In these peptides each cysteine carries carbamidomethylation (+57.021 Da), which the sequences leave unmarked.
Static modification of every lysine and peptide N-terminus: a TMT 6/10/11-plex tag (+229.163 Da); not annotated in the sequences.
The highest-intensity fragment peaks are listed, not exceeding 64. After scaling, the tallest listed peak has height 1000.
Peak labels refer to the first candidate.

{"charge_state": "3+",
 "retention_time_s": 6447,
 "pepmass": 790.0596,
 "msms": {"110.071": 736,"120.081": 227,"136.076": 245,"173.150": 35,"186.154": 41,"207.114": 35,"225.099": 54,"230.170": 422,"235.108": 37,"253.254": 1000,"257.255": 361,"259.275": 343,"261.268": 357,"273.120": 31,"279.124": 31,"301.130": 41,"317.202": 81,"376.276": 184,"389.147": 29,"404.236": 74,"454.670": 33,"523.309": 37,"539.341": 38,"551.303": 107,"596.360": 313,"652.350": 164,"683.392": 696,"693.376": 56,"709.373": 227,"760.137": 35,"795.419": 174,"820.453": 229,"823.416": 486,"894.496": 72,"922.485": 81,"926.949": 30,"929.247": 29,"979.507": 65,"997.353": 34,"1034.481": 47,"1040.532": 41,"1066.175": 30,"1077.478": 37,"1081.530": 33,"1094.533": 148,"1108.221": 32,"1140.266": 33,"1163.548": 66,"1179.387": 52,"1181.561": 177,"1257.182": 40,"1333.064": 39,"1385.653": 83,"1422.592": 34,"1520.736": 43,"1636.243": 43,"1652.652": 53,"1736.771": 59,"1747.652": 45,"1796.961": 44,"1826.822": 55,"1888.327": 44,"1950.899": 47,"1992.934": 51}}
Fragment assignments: 110.071: immonium H, 120.081: immonium F, 136.076: immonium Y, 207.114: internal SF-CO, 225.099: internal HS, 230.170: whole tag, 235.108: internal SF, 273.120: internal TGN, 301.130: internal YH, 317.202: b1, 376.276: y1, 404.236: b2, 523.309: a3, 539.341: y2, 551.303: b3, 596.360: y3, 652.350: b4, 683.392: y4, 709.373: b5, 795.419: a6, 820.453: y5, 823.416: b6, 922.485: b7, 979.507: b8, 1040.532: y7, 1094.533: b9, 1163.548: b10-H2O, 1181.561: b10, 1385.653: b12
Ranking:
1) SSFTGNVGDSFGYHSGYK - 99%
Bond coverage: 17 of 17 | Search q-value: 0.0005

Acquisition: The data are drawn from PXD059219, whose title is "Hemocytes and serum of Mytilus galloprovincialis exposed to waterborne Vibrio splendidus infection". The sample comes from Mytilus galloprovincialis. The sample: run type: fraction series; material: hemocytes; tmt mix: 5 control and 5 Vibrio splendidus infected pools; fraction: high pH fraction 6. Enzyme used for proteolysis: trypsin. Spectra from LTQ Orbitrap Elite.